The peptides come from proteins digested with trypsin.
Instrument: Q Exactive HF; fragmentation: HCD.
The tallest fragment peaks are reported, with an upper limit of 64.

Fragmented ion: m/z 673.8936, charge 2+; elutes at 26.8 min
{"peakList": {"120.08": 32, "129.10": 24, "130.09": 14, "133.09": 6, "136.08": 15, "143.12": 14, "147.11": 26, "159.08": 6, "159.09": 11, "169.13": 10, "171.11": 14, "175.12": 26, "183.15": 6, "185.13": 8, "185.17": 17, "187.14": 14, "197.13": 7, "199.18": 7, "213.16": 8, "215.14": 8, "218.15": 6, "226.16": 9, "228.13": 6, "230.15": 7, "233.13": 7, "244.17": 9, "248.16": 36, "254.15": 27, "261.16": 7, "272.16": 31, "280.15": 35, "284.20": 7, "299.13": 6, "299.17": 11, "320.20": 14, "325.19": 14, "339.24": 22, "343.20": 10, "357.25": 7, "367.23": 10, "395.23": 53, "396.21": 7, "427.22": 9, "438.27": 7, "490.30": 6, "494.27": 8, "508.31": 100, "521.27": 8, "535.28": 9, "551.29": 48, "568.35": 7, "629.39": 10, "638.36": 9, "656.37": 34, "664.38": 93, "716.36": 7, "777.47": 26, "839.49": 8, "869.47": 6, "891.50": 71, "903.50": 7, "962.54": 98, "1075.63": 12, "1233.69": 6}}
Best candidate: LGTIANIIGATFR (confidence 99%)
Molecular formula: C61H103N17O17
Error: +0.6 ppm
Explained intensity: 51%
Bonds covered: 10 of 12
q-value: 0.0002
Matched peaks: [(962.54, "y9"), (664.38, "y6"), (891.50, "y8"), (551.29, "y5"), (120.08, "Imm-F"), (272.16, "b3"), (254.15, "b3-H2O"), (175.12, "y1"), (777.47, "y7"), (171.11, "b2"), (187.14, "int(TI-CO)"), (143.12, "a2"), (1075.63, "y10"), (299.17, "int(IAN)"), (343.20, "int(GTIA)"), (367.23, "b4-H2O"), (244.17, "a3"), (215.14, "int(TI)"), (494.27, "y4"), (185.13, "int(IA)"), (438.27, "b5-H2O"), (197.13, "int(TI-H2O)"), (284.20, "int(IIG)"), (228.13, "int(NI)"), (1233.69, "y12"), (159.08, "int(GT)")]